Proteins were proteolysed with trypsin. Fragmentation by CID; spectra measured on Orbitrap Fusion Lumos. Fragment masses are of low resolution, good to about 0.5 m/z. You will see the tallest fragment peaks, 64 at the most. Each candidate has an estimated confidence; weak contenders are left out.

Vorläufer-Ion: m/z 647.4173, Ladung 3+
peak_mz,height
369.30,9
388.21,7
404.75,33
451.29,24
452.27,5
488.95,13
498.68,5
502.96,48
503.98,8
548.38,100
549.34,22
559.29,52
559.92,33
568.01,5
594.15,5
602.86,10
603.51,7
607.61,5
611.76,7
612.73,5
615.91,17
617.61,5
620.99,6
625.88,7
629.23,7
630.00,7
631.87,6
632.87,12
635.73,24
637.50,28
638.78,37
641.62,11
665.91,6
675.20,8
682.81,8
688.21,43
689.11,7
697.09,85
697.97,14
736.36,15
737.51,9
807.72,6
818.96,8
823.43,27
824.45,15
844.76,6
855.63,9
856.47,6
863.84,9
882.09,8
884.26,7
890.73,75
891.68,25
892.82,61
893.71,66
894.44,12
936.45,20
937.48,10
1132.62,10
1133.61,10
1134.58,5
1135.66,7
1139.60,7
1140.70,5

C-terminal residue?
K (lysine).

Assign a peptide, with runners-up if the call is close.
[+304.2071]-K[+304.2071]APVISSTPK[+304.2071]
Estimated probability: 99%

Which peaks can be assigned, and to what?
451.29 is y1; 548.38 is y2; 736.36 is y4; 823.43 is y5; 936.45 is y6; 1132.62 is y8; 404.75 is b2 2+; 502.96 is b4 2+; 559.29 is b5 2+; 697.09 is b8 2+; 637.50 is b7-H2O 2+; 602.86 is b6 2+ or y9 2+; 641.62 is prec-H2O 3+; 452.27 is y1 iso1; 549.34 is y2 iso1; 824.45 is y5 iso1; 937.48 is y6 iso1

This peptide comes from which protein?
ATPase MORC2 (MORC2, Q9Y6X9), residues 643 to 652.

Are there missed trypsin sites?
After K1; 1 in total.

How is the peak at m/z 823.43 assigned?
That's y5 at m/z 823.43, in other words the last 5 residues (SSTPK), charge 1+.